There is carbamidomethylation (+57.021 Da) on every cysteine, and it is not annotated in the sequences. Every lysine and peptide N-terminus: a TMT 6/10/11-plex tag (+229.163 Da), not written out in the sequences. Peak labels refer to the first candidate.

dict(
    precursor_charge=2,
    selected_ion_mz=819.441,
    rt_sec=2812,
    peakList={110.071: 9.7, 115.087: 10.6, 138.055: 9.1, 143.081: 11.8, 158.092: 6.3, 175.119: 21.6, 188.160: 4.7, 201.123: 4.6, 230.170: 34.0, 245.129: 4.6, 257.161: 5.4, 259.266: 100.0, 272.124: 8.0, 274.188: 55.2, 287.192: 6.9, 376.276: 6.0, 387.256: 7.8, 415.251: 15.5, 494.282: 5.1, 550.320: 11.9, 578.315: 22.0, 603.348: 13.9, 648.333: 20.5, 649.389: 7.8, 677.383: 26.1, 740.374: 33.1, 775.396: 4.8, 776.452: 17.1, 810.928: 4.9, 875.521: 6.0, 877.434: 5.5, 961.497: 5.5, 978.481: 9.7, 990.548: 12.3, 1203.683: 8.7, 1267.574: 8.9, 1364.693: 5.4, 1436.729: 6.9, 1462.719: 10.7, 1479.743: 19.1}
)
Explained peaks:
- 158.09: y1-NH3+
- 175.12: y1+
- 230.17: whole tag
- 257.16: y2-NH3+
- 274.19: y2+
- 287.19: b1+
- 387.26: a2+
- 415.25: b2+
- 550.32: a3+
- 578.32: b3+
- 648.33: y6+
- 649.39: a4+
- 677.38: b4+
- 776.45: b5+
- 810.93: parent-NH3++
- 875.52: b6+
- 961.50: y9+
- 990.55: b7+
- 1364.69: b11+
Peptide call: GQYVVVN(+0.98)ASTDVR (99%)
Molecular formula: C68[13C]4H117N18[15N]O24
Monoisotopic mass: 1636.8623 Da
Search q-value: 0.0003
From protein: Aminopeptidase AmpS (ampS, P39762)
Residues: 25-37
Species: Bacillus subtilis
Precursor neutral mass: 1636.867 Da

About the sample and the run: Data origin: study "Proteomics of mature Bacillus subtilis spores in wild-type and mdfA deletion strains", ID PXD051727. The sample material stems from Bacillus subtilis PY79. Protease: trypsin. Tandem mass spectra were obtained on Orbitrap Fusion.